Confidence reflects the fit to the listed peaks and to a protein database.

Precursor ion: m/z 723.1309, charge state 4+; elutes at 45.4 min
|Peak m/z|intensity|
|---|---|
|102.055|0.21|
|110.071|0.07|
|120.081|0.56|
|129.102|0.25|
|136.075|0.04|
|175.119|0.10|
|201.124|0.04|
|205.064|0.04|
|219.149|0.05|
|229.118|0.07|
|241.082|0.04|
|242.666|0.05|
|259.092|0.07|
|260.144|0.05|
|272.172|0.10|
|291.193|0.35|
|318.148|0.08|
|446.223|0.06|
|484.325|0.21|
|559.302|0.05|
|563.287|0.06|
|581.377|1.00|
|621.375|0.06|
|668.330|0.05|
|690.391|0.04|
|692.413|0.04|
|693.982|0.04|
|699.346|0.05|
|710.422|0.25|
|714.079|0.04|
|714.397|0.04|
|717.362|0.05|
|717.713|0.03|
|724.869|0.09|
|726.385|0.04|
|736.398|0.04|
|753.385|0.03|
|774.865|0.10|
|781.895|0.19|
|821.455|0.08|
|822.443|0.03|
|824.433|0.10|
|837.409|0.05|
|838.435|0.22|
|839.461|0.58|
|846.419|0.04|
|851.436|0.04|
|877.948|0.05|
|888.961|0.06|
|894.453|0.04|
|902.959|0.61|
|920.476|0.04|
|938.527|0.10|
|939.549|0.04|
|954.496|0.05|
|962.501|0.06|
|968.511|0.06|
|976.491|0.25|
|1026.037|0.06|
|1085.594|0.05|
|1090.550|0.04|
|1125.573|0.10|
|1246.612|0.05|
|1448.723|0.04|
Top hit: MKWLYDNRDLIGGLEFVEEPPVLR
Estimated confidence: confident, 99%
Close rivals: nothing close
Modifications: none
Precursor mass error: +1.7 ppm
Share of listed intensity explained: 75%
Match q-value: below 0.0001
Protein: Tryptophanase (Amuc_1995, B2UP35)
Species: Akkermansia muciniphila
Measured neutral mass: 2888.494 Da
Order taken from the database: M1-K2, Y5-L10, P21-L23
Assigned peaks:
mz,ion
102.055,immonium E
120.081,immonium F
136.075,immonium Y
175.119,y1
201.124,internal DL-28
229.118,internal DL
241.082,internal EE-18
242.666,y4^2+
259.092,internal EE
260.144,b2
291.193,y5^2+
446.223,b3
484.325,y4
559.302,b4
581.377,y5
668.330,b10^2+
692.413,y6-18
710.422,y6
724.869,b11^2+
753.385,b12^2+
781.895,b13^2+
821.455,y7-18
822.443,y7-17
838.435,b14^2+
839.461,y7
894.453,b15-17^2+
902.959,b15^2+
938.527,y8
976.491,b16^2+
1026.037,b17^2+
1085.594,y9
1090.550,b18^2+
1448.723,b11

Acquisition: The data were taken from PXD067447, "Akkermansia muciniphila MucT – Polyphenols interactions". Species: Akkermansia muciniphila ATCC BAA-835. Sample conditions: strain: MucT (ATCC BAA-835); material: cells; medium: basal medium; treatment: vehicle control; time: 12 h. Proteolysis: trypsin. The measurements used Orbitrap Exploris 480 as the mass spectrometer and HCD for fragmentation.